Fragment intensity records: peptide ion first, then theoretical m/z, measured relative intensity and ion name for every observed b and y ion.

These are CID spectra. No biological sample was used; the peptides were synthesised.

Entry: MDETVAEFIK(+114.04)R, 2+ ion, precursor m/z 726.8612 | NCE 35
(247.075, 50) [b2]
(376.117, 120) [b3]
(417.257, 280) [y2]
(439.248, 30) [y6 2+]
(477.165, 90) [b4]
(488.782, 30) [y7 2+]
(530.341, 240) [y3]
(539.306, 30) [y8 2+]
(576.233, 130) [b5]
(603.828, 150) [y9 2+]
(639.805, 70) [b10 2+]
(647.271, 100) [b6]
(661.341, 150) [y10 2+]
(677.409, 490) [y4]
(776.313, 60) [b7]
(806.452, 500) [y5]
(877.489, 999) [y6]
(923.382, 60) [b8]
(976.557, 210) [y7]
(1036.466, 80) [b9]
(1077.605, 180) [y8]
(1206.648, 10) [y9]
(1278.604, 90) [b10]

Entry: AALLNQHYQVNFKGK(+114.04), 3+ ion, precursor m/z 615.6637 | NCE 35
(256.166, 164) [b3]
(354.195, 27) [y5 2+]
(369.250, 82) [b4]
(403.730, 27) [y6 2+]
(446.272, 96) [y3]
(456.240, 27) [b8 2+]
(467.759, 27) [y7 2+]
(483.293, 41) [b5]
(520.270, 82) [b9 2+]
(549.291, 68) [y8 2+]
(569.804, 137) [b10 2+]
(593.341, 151) [y4]
(626.825, 27) [b11 2+]
(681.849, 123) [y10 2+]
(700.359, 27) [b12 2+]
(707.383, 205) [y5]
(738.871, 999) [y11 2+]
(748.410, 27) [b7]
(792.918, 27) [b14 2+]
(795.413, 780) [y12 2+]
(806.452, 123) [y6]
(851.955, 465) [y13 2+]
(887.473, 41) [y14 2+]
(911.473, 14) [b8]
(934.510, 27) [y7]
(1039.532, 27) [b9]

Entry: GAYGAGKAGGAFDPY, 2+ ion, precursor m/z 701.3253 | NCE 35
(279.134, 549) [y2]
(292.129, 20) [b3]
(349.151, 30) [b4]
(394.161, 210) [y3]
(395.696, 30) [b10 2+]
(420.188, 80) [b5]
(477.209, 50) [b6]
(541.229, 70) [y4]
(555.764, 30) [y12 2+]
(562.262, 30) [b13 2+]
(605.304, 80) [b7]
(610.788, 200) [b14 2+]
(612.266, 40) [y5]
(637.296, 130) [y13 2+]
(669.288, 110) [y6]
(672.815, 50) [y14 2+]
(676.341, 90) [b8]
(726.309, 70) [y7]
(733.363, 90) [b9]
(790.384, 50) [b10]
(797.346, 120) [y8]
(861.421, 160) [b11]
(925.441, 80) [y9]
(982.463, 250) [y10]
(1008.490, 340) [b12]
(1053.500, 90) [y11]
(1110.521, 90) [y12]
(1123.517, 999) [b13]
(1220.569, 10) [b14]

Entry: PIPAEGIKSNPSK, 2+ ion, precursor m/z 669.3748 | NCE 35
(211.144, 10) [b2]
(331.198, 10) [y3]
(480.261, 10) [y9 2+]
(508.277, 10) [b5]
(532.273, 20) [y5]
(564.306, 999) [y11 2+]
(596.322, 10) [b12 2+]
(620.848, 40) [y12 2+]
(660.367, 120) [y6]
(806.477, 10) [b8]
(830.473, 40) [y8]
(959.516, 10) [y9]
(1007.552, 20) [b10]
(1127.605, 130) [y11]
(1191.637, 10) [b12]

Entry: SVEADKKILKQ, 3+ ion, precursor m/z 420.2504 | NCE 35
(147.076, 30) [y1]
(187.108, 120) [b2]
(275.171, 10) [y2]
(315.221, 10) [y5 2+]
(316.150, 50) [b3]
(379.268, 420) [y6 2+]
(379.706, 180) [b7 2+]
(387.187, 30) [b4]
(388.255, 50) [y3]
(436.782, 30) [y7 2+]
(472.300, 80) [y8 2+]
(492.790, 20) [b9 2+]
(501.340, 40) [y4]
(502.214, 130) [b5]
(536.822, 999) [y9 2+]
(556.837, 110) [b10 2+]
(586.356, 50) [y10 2+]
(629.434, 20) [y5]
(630.309, 10) [b6]

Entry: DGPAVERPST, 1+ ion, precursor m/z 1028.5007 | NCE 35
(460.251, 20) [y4]
(725.358, 40) [b7]
(909.442, 20) [b9]
(913.474, 999) [y9]

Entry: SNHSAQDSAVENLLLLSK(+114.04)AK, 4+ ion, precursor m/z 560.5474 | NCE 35
(218.150, 110) [y2]
(249.109, 20) [b5 2+]
(258.501, 20) [y6 3+]
(274.164, 30) [y4 2+]
(296.196, 70) [y7 3+]
(313.138, 80) [b6 2+]
(330.706, 110) [y5 2+]
(339.141, 50) [b3]
(370.652, 220) [b7 2+]
(371.905, 20) [y9 3+]
(387.248, 250) [y6 2+]
(414.168, 420) [b8 2+]
(426.173, 50) [b4]
(443.790, 90) [y7 2+]
(447.942, 120) [y11 3+]
(449.686, 500) [b9 2+]
(460.288, 310) [y3]
(471.621, 40) [y12 3+]
(497.210, 60) [b5]
(499.220, 180) [b10 2+]
(500.631, 180) [y13 3+]
(538.974, 100) [y14 3+]
(547.320, 999) [y4]
(563.742, 10) [b11 2+]
(581.660, 60) [y15 3+]
(605.339, 30) [y16 3+]
(620.763, 410) [b12 2+]
(621.874, 549) [y10 2+]
(625.269, 150) [b6]
(634.349, 30) [y17 3+]
(660.404, 959) [y5]
(671.409, 899) [y11 2+]
(674.680, 50) [b18 3+]
(677.305, 709) [b13 2+]
(698.359, 90) [b19 3+]
(706.927, 500) [y12 2+]
(718.050, 30) [y19 3+]
(733.847, 519) [b14 2+]
(740.296, 140) [b7]
(750.443, 290) [y13 2+]
(773.488, 789) [y6]
(790.389, 320) [b15 2+]
(807.957, 340) [y14 2+]
(827.328, 40) [b8]
(846.931, 140) [b16 2+]
(871.986, 20) [y15 2+]
(886.572, 110) [y7]
(890.447, 60) [b17 2+]
(898.365, 110) [b9]
(997.433, 20) [b10]
(999.656, 10) [y8]

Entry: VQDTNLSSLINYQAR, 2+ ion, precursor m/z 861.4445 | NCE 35
(343.161, 42) [b3]
(374.215, 128) [y3]
(444.209, 64) [b4]
(537.278, 298) [y4]
(558.252, 64) [b5]
(651.321, 935) [y5]
(671.336, 234) [b6]
(747.881, 21) [y13 2+]
(758.368, 106) [b7]
(764.405, 595) [y6]
(811.910, 64) [y14 2+]
(845.400, 85) [b8]
(877.489, 276) [y7]
(958.484, 149) [b9]
(964.521, 510) [y8]
(1051.553, 999) [y9]
(1071.568, 298) [b10]
(1164.637, 234) [y10]
(1185.611, 106) [b11]
(1278.680, 191) [y11]
(1348.674, 128) [b12]
(1379.728, 106) [y12]
(1476.733, 85) [b13]
(1494.755, 255) [y13]
(1547.770, 64) [b14]

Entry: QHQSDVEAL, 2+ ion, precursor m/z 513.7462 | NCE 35
(203.139, 91) [y2]
(332.182, 30) [y3]
(394.183, 10) [b3]
(412.680, 71) [b7 2+]
(431.250, 50) [y4]
(448.199, 999) [b8 2+]
(449.717, 30) [y8 2+]
(481.215, 61) [b4]
(596.242, 30) [b5]
(695.311, 91) [b6]
(824.353, 182) [b7]
(895.390, 202) [b8]

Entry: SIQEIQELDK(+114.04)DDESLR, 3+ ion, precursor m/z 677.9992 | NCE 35
(201.123, 54) [b2]
(252.642, 33) [y4 2+]
(288.203, 33) [y2]
(310.156, 22) [y5 2+]
(329.182, 54) [b3]
(367.669, 22) [y6 2+]
(375.235, 65) [y3]
(458.225, 130) [b4]
(488.738, 206) [y7 2+]
(504.278, 98) [y4]
(546.252, 315) [y8 2+]
(571.309, 206) [b5]
(602.794, 228) [y9 2+]
(619.305, 206) [y5]
(649.833, 554) [b10 2+]
(667.315, 87) [y10 2+]
(699.367, 33) [b6]
(707.346, 76) [b11 2+]
(731.344, 206) [y11 2+]
(734.332, 174) [y6]
(764.860, 109) [b12 2+]
(787.886, 326) [y12 2+]
(828.410, 65) [b7]
(829.381, 76) [b13 2+]
(852.408, 728) [y13 2+]
(872.897, 87) [b14 2+]
(916.437, 999) [y14 2+]
(929.439, 22) [b15 2+]
(941.494, 76) [b8]
(972.979, 65) [y15 2+]
(976.469, 43) [y7]
(1056.521, 43) [b9]

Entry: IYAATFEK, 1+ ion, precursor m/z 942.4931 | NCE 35
(276.155, 30) [y2]
(277.155, 70) [b2]
(348.192, 140) [b3]
(419.229, 60) [b4]
(423.224, 599) [y3]
(520.277, 190) [b5]
(524.271, 749) [y4]
(595.309, 629) [y5]
(666.346, 999) [y6]
(667.345, 270) [b6]
(796.388, 290) [b7]
(829.409, 220) [y7]

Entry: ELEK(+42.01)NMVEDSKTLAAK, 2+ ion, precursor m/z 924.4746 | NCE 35
(289.187, 120) [y3]
(372.177, 40) [b3]
(402.271, 110) [y4]
(417.240, 20) [y8 2+]
(503.319, 300) [y5]
(508.242, 30) [b8 2+]
(542.282, 80) [b4]
(596.816, 30) [y11 2+]
(609.271, 30) [b10 2+]
(631.414, 130) [y6]
(653.837, 20) [y12 2+]
(656.325, 120) [b5]
(673.319, 30) [b11 2+]
(718.446, 919) [y7]
(723.843, 40) [b12 2+]
(738.890, 330) [y13 2+]
(780.385, 50) [b13 2+]
(787.365, 190) [b6]
(803.411, 260) [y14 2+]
(815.903, 200) [b14 2+]
(833.473, 519) [y8]
(851.422, 120) [b15 2+]
(859.953, 120) [y15 2+]
(886.434, 250) [b7]
(962.515, 999) [y9]
(1015.477, 90) [b8]
(1061.584, 929) [y10]
(1130.503, 190) [b9]
(1192.624, 539) [y11]
(1217.535, 60) [b10]
(1306.667, 689) [y12]
(1345.630, 60) [b11]
(1446.678, 70) [b12]
(1476.773, 120) [y13]
(1559.762, 160) [b13]
(1605.815, 20) [y14]
(1630.799, 120) [b14]
(1701.836, 110) [b15]

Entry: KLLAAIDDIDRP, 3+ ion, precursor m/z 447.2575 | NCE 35
(242.186, 30) [b2]
(250.645, 80) [y4 2+]
(272.172, 60) [y2]
(305.718, 70) [b6 2+]
(308.158, 110) [y5 2+]
(355.270, 90) [b3]
(363.231, 90) [b7 2+]
(365.672, 320) [y6 2+]
(387.199, 889) [y3]
(420.745, 160) [b8 2+]
(422.214, 110) [y7 2+]
(426.307, 170) [b4]
(457.733, 10) [y8 2+]
(477.287, 320) [b9 2+]
(493.251, 20) [y9 2+]
(497.345, 320) [b5]
(500.283, 180) [y4]
(534.800, 40) [b10 2+]
(549.793, 30) [y10 2+]
(606.335, 30) [y11 2+]
(610.429, 230) [b6]
(612.851, 999) [b11 2+]
(615.310, 190) [y5]
(725.456, 90) [b7]
(730.337, 160) [y6]
(840.483, 190) [b8]